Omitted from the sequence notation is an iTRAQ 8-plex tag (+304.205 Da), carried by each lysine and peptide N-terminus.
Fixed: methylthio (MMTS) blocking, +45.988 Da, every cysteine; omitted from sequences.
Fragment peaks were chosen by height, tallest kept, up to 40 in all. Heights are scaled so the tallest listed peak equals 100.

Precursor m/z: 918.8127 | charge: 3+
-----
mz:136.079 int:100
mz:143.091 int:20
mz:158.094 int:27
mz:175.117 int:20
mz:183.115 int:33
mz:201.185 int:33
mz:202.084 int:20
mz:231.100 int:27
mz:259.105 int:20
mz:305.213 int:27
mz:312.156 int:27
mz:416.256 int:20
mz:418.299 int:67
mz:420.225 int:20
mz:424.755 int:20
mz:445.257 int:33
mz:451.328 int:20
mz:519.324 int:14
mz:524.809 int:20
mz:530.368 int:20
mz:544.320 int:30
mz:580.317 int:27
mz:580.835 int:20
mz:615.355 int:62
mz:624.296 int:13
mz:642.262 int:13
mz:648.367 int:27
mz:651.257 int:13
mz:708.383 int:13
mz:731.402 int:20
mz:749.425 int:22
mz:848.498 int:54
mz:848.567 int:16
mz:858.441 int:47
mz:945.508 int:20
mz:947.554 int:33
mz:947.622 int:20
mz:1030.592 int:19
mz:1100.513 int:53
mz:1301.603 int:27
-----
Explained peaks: 175.117 y1 | 445.257 y4 | 544.320 y5 | 615.355 y6 | 858.441 y8 | 1301.603 y13 | 418.299 b1 | 749.425 b4 | 848.498 b5 | 947.554 b6 | 158.094 y1-NH3 | 1030.592 b7-H2O | 259.105 internal-NSG | 305.213 whole tag
Proposed sequence: LTETVVTEYLNSGNANEAVNGVR
Assignment confidence: good
PTMs: only the fixed ones | Elemental formula: C110[13C]7H192N33[15N]O42 | Precursor mass error: +0.9 ppm | Bonds covered: 10 of 22 | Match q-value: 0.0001 | Protein match: Eukaryotic translation initiation factor 4 gamma 2 (EIF4G2, P78344) | Organism: Homo sapiens | Observed mass: 2753.416 Da | Order not shown by the fragments: T2-T4, T7-L10, N11-A15, N16-E17, N20-V22

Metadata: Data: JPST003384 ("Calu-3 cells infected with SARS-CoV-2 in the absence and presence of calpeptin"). The origin of the sample is Homo sapiens. Experimental condition: strain: Calu-3; material: cells. Enzyme: trypsin. What were the spectra measured on? TripleTOF 5600.